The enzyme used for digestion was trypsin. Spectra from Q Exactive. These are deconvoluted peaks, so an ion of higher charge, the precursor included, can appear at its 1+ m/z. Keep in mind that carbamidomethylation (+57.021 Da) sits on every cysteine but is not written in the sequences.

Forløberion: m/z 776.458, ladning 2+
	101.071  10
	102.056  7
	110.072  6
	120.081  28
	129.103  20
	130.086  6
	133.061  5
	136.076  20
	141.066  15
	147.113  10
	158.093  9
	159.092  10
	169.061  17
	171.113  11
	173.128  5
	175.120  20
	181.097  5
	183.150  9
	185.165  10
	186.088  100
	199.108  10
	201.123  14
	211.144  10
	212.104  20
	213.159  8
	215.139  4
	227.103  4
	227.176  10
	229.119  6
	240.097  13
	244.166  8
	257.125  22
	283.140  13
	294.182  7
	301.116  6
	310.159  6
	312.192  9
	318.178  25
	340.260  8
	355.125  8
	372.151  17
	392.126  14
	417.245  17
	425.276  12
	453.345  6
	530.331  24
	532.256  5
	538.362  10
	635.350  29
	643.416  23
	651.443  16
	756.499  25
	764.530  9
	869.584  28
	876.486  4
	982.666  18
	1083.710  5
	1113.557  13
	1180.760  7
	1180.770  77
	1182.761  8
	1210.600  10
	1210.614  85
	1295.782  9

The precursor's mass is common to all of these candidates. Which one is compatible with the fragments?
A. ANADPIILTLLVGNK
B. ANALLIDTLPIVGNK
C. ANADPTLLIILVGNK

(C)
Per candidate, the matched b and y ions number 11 for A, 7 for B and 13 for C.

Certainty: 99%
Peak labels:
| m/z | ion |
|---|---|
| 129.103 | y1-H2O |
| 130.086 | y1-NH3 |
| 147.113 | y1 |
| 158.093 | a2 |
| 169.061 | b2-NH3 |
| 171.113 | PT-CO internal |
| 181.097 | PT-H2O internal |
| 185.165 | LV-CO internal |
| 186.088 | b2 |
| 199.108 | PT internal |
| 213.159 | LV internal |
| 215.139 | TL internal |
| 227.176 | LL internal |
| 240.097 | b3-NH3 |
| 257.125 | b3 |
| 294.182 | PTL-H2O internal |
| 301.116 | NAD internal |
| 312.192 | PTL internal |
| 318.178 | y3 |
| 340.260 | LLI internal |
| 355.125 | b4-NH3 |
| 372.151 | b4 |
| 417.245 | y4 |
| 425.276 | PTLL internal |
| 453.345 | LLII internal |
| 530.331 | y5 |
| 538.362 | PTLLI internal |
| 643.416 | y6 |
| 651.443 | PTLLII internal |
| 756.499 | y7 |
| 869.584 | y8 |
| 982.666 | y9 |
| 1083.710 | y10 |
| 1180.770 | y11 |